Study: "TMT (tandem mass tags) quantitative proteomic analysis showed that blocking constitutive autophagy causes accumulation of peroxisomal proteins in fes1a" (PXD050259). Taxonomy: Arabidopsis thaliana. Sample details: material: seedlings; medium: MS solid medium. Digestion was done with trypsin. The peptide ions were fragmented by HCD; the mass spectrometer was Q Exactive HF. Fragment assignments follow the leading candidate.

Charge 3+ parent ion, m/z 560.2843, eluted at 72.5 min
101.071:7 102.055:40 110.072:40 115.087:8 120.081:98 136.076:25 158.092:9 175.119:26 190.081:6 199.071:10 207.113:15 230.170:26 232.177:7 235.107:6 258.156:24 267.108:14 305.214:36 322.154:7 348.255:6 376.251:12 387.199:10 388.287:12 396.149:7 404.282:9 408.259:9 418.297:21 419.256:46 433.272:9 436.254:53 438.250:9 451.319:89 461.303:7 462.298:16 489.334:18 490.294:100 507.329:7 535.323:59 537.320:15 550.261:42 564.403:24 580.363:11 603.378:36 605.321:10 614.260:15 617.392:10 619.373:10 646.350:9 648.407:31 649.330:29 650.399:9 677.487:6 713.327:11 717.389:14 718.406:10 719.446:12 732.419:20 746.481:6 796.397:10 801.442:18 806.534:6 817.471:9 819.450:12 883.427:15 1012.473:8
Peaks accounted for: 175.119 [y1], 322.154 [y2], 614.260 [y4], 713.327 [y5], 419.256 [b1], 490.294 [b2], 603.378 [b3], 732.419 [b4], 819.450 [b5], 158.092 [y1-17], 258.156 [y2-64], 387.199 [y3-64], 550.261 [y4-64], 649.330 [y5-64], 796.397 [y6-64], 883.427 [y7-64], 1012.473 [y8-64], 801.442 [b5-18], 462.298 [a2], 102.055 [imm(E)], 120.081 [imm(F)], 136.076 [imm(Y)], 305.214 [tag ion]
Candidates:
1) [TMTpro]-NALESFVYEM[Oxidation]R (almost certain)
Mods: a TMTpro tag on the N-terminus and oxidation on M10; Formula: C68[13C]7H116N16[15N]2O23S; Monoisotopic mass: 1677.8357 Da; Mass error: -2.8 ppm; Share of listed intensity explained: 50%; Precursor neutral mass: 1677.831 Da